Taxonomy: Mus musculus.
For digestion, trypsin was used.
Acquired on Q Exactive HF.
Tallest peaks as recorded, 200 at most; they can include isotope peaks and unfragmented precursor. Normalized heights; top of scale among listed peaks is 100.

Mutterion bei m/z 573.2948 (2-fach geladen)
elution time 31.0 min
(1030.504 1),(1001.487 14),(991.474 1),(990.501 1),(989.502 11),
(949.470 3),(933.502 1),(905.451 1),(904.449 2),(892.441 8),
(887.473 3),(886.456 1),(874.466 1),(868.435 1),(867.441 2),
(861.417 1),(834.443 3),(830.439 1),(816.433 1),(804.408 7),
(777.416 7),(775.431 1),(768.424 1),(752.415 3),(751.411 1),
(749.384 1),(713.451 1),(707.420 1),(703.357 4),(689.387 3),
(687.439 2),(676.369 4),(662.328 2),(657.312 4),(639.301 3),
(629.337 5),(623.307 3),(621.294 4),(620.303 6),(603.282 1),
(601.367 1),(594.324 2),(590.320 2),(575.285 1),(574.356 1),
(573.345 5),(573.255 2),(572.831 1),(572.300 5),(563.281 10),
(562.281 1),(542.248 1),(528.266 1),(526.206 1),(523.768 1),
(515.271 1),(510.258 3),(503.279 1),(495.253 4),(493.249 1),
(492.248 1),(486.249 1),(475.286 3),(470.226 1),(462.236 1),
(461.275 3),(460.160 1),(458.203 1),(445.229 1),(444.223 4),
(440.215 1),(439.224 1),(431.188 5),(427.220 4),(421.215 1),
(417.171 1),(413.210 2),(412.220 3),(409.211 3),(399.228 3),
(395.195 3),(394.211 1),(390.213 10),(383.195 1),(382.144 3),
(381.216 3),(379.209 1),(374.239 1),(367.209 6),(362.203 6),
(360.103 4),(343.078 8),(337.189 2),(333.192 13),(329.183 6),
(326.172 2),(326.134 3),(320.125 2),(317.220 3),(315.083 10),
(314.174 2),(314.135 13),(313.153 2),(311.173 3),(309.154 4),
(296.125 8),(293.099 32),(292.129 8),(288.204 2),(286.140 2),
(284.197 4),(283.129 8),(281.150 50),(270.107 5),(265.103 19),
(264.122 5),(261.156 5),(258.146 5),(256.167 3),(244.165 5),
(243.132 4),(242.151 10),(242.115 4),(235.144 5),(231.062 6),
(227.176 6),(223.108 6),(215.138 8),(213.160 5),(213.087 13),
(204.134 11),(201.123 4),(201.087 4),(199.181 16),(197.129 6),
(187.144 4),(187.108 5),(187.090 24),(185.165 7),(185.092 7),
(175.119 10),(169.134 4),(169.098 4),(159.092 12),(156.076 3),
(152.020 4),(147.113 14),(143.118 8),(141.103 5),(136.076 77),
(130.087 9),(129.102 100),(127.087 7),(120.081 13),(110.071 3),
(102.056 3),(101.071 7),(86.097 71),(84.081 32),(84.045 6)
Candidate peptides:
1) [+57.0215]-VPDTITEWK - 0.75
2) another sequence or form - 0.25
Measured neutral mass: 1144.575 Da
Explained peaks: immonium E-H2O (84.045), immonium K-NH3 (84.081), immonium L/I (86.097), immonium E (102.056), a1 (129.102), y1-NH3 (130.087), y1 (147.113), immonium W (159.092), int(PDT-H2O) (296.125), int(PDT) (314.135), y2 (333.192), int(PDTI) (427.220), y3-H2O (444.223), int(TITE) (445.229), y3 (462.236), b4 (470.226), y8-H2O++ (486.249), y8++ (495.253), int(PDTIT) (528.266), y4 (563.281), int(PDTITE) (657.312), y5 (676.369), y6 (777.416), y7 (892.441), y8 (989.502), y8 13C (990.501)